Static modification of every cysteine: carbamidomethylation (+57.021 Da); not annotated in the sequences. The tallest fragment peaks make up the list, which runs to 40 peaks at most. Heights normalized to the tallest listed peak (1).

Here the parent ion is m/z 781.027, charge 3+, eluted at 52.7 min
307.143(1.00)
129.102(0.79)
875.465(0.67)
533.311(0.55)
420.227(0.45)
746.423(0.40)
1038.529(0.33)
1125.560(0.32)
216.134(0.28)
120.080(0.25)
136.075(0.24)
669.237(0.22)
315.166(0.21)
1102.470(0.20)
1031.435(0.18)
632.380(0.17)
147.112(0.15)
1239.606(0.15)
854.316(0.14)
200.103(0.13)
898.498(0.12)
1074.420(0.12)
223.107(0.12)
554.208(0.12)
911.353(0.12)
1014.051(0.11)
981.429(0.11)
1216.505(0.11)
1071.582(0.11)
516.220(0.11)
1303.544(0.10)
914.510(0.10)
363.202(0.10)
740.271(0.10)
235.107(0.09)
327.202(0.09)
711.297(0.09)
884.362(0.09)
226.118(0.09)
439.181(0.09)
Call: FSKPPEDDDANSYENVLICK [99%]
PTMs: only the fixed ones
Formula: C101H153N25O37S
Calculated mass: 2340.0580 Da
Intensity explained: 81%
Backbone bonds with an ion: 13 of 19
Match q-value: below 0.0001
Protein: Linker for activation of T-cells family member 2 (LAT2, Q9GZY6)
Residues: 124-143
Organism: Homo sapiens
Order not fixed by the main ion series: F1-S2, P4-D9
Identified fragments:
307.143(1.00) <y2>
129.102(0.79) <y1-H2O>
875.465(0.67) <y7>
533.311(0.55) <y4>
420.227(0.45) <y3>
746.423(0.40) <y6>
1038.529(0.33) <y8>
1125.560(0.32) <y9>
216.134(0.28) <int(SK)>
120.080(0.25) <immonium F>
136.075(0.24) <immonium Y>
669.237(0.22) <int(PPEDDD)>
315.166(0.21) <unassigned>
1102.470(0.20) <b10>
1031.435(0.18) <b9>
632.380(0.17) <y5>
147.112(0.15) <y1>
1239.606(0.15) <y10>
854.316(0.14) <unassigned>
200.103(0.13) <unassigned>
898.498(0.12) <unassigned>
1074.420(0.12) <unassigned>
223.107(0.12) <unassigned>
554.208(0.12) <int(PPEDD)>
911.353(0.12) <unassigned>
1014.051(0.11) <unassigned>
981.429(0.11) <y17-NH3 2+>
1216.505(0.11) <b11>
1071.582(0.11) <unassigned>
516.220(0.11) <b9 2+>
1303.544(0.10) <b12>
914.510(0.10) <unassigned>
363.202(0.10) <b3>
740.271(0.10) <unassigned>
235.107(0.09) <b2>
327.202(0.09) <int(NVL)>
711.297(0.09) <unassigned>
884.362(0.09) <unassigned>
226.118(0.09) <unassigned>
439.181(0.09) <int(PPED)>

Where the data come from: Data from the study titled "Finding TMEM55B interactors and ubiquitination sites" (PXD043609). The sample under study is from Homo sapiens. Conditions of this sample: strain: U2OS; material: cells; genotype: overexpression of TMEM55B-GFP; extract: GFP immunoprecipitation, gel bands. Digestion of the proteins employed trypsin. Instrument: Orbitrap Fusion Lumos (fragmentation by HCD).